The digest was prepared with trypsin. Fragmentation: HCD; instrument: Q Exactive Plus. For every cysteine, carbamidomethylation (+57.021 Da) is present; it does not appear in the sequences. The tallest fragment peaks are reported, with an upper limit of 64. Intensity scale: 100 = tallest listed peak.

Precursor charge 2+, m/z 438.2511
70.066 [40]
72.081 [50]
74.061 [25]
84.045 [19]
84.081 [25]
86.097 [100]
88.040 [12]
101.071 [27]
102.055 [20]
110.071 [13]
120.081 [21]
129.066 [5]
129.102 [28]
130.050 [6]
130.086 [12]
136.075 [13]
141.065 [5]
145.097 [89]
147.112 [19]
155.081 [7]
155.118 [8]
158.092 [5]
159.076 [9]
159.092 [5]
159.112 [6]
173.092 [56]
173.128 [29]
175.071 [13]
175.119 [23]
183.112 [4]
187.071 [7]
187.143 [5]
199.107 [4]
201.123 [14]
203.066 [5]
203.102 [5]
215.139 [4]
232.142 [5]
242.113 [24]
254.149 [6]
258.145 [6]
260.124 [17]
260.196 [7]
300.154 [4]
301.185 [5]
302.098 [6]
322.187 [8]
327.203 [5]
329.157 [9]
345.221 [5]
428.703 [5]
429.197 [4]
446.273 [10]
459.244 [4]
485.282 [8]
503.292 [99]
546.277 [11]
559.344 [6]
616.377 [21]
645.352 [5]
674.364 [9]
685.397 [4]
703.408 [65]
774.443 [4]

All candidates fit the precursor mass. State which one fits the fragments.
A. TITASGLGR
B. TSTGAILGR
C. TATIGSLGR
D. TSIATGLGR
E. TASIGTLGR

The answer is E.

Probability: 99%
Assignments: {"a1": 74.061, "immonium L/I": 86.097, "internal AS-18": 141.065, "a2": 145.097, "b2-18": 155.081, "y1-17": 158.092, "internal AS": 159.076, "b2": 173.092, "internal SI-28": 173.128, "y1": 175.119, "internal SI-18": 183.112, "internal TL-28": 187.143, "internal SI": 201.123, "internal TL": 215.139, "y2": 232.142, "b3-18": 242.113, "internal SIG": 258.145, "b3": 260.124, "y3": 345.221, "y4": 446.273, "y5-18": 485.282, "y5": 503.292, "y6": 616.377, "y7-18": 685.397, "y7": 703.408, "y8": 774.443}